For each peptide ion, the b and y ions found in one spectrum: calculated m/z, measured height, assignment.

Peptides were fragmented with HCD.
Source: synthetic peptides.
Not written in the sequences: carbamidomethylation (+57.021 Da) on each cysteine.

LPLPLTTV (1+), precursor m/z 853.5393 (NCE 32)
211.144|55 [b2]
219.134|3 [y2]
320.182|16 [y3]
324.228|21 [b3]
421.281|18 [b4]
433.266|2 [y4]
530.318|100 [y5]
534.365|12 [b5]
635.413|6 [b6]
643.403|8 [y6]
736.460|3 [b7]
740.455|8 [y7]

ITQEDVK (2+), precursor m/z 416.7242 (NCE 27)
147.113|8 [y1]
215.139|23 [b2]
246.181|25 [y2]
309.658|2 [y5 2+]
343.198|1 [b3]
360.182|7 [y6 2+]
361.208|4 [y3]
490.251|9 [y4]
587.267|3 [b5]
618.309|53 [y5]
719.357|100 [y6]

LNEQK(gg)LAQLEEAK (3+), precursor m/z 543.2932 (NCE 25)
147.113|14 [y1]
218.150|18 [y2]
228.134|32 [b2]
347.193|10 [y3]
357.177|17 [b3]
359.193|13 [y6 2+]
364.190|9 [b5 2+]
394.711|10 [y7 2+]
420.732|12 [b6 2+]
451.253|6 [y8 2+]
456.251|19 [b7 2+]
476.235|35 [y4]
485.235|19 [b4]
520.280|17 [b8 2+]
572.322|19 [y9 2+]
589.319|75 [y5]
636.351|14 [y10 2+]
700.873|39 [y11 2+]
717.378|99 [y6]
727.373|29 [b5]
757.894|65 [y12 2+]
788.415|100 [y7]
840.457|20 [b6]
901.499|32 [y8]
911.495|15 [b7]

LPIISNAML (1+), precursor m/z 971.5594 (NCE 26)
211.144|16 [b2]
263.142|8 [y2]
324.228|62 [b3]
437.312|42 [b4]
524.344|15 [b5]
638.387|24 [b6]
648.339|21 [y6]
709.424|100 [b7]
840.465|59 [b8]
858.475|18 [y8]

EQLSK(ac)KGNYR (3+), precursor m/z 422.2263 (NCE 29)
175.119|6 [y1]
258.108|4 [b2]
319.174|11 [y5 2+]
338.182|5 [y2]
404.227|36 [y6 2+]
447.743|100 [y7 2+]
452.225|5 [y3]
504.285|43 [y8 2+]
509.247|54 [y4]
637.342|49 [y5]
807.447|4 [y6]
894.479|5 [y7]

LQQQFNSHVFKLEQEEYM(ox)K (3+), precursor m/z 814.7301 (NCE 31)
147.113|9 [y1]
242.150|100 [b2]
294.148|19 [y2]
370.208|20 [b3]
457.212|17 [y3]
492.238|3 [b8 2+]
498.267|3 [b4]
586.254|9 [y4]
607.292|7 [y9 2+]
680.826|6 [y10 2+]
715.297|9 [y5]
798.890|3 [y12 2+]
842.406|10 [y13 2+]
843.355|15 [y6]
899.427|17 [y14 2+]
972.398|16 [y7]
972.962|29 [y15 2+]
1036.991|18 [y16 2+]
1085.482|17 [y8]
1101.020|24 [y17 2+]
1148.539|3 [b18 2+]
1213.577|9 [y9]
1229.606|4 [b10]
1360.645|7 [y10]

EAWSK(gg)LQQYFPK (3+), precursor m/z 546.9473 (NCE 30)
147.113|23 [y1]
201.087|13 [b2]
244.166|100 [y2]
277.652|2 [y4 2+]
341.682|3 [y5 2+]
387.166|3 [b3]
391.234|34 [y3]
405.711|3 [y6 2+]
462.253|4 [y7 2+]
554.297|39 [y4]
583.322|15 [y8 2+]
626.838|27 [y9 2+]
682.356|62 [y5]
719.878|22 [y10 2+]
755.396|2 [y11 2+]
810.414|47 [y6]
829.420|5 [b6]
923.499|34 [y7]
1252.668|4 [y9]

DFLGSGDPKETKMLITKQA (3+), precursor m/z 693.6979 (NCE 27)
218.114|10 [y2]
263.103|72 [b2]
376.187|13 [b3]
433.208|5 [b4]
447.256|10 [y4]
517.307|4 [y9 2+]
560.340|6 [y5]
673.424|5 [y6]
692.289|2 [b7]
694.403|96 [y12 2+]
751.916|2 [y13 2+]
760.377|4 [b14 2+]
780.427|13 [y14 2+]
804.465|4 [y7]
823.943|17 [y15 2+]
852.453|100 [y16 2+]
908.995|40 [y17 2+]
931.490|9 [b17 2+]

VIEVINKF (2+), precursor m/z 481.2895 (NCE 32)
166.086|100 [y1]
213.160|78 [b2]
261.158|4 [y4 2+]
294.181|39 [y2]
342.202|47 [b3]
408.224|57 [y3]
431.755|3 [y7 2+]
441.271|8 [b4]
521.308|39 [y4]
554.355|1 [b5]
620.377|41 [y5]
749.419|93 [y6]
862.503|15 [y7]